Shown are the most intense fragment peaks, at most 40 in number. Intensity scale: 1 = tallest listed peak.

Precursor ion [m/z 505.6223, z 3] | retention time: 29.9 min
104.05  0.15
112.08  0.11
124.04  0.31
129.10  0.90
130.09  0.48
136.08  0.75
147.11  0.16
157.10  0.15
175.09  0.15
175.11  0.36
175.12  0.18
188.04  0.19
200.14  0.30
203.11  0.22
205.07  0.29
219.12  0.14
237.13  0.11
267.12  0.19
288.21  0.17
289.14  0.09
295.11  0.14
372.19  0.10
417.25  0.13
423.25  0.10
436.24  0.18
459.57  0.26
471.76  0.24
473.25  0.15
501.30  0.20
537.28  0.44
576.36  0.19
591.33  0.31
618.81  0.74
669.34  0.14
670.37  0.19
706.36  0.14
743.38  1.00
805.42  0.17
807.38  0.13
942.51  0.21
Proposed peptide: RQAVTNPNTISSVK (tentative)
Measured neutral mass: 1513.845 Da
Peak annotations: [(130.09, "y1-NH3+"), (147.11, "y1+"), (423.25, "y8++"), (670.37, "b6+")]

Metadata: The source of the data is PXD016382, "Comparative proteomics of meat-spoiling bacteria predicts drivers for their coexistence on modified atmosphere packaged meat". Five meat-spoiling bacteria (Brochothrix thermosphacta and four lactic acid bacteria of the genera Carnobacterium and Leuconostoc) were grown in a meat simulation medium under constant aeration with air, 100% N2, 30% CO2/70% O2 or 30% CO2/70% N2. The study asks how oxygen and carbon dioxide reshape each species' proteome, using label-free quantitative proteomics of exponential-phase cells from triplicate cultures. Conditions of this sample: material: bacterial cells; medium: meat simulation medium; time: exponential growth phase. Peptides were produced with trypsin as the protease. Fragmentation by HCD; spectra measured on Q Exactive HF-X.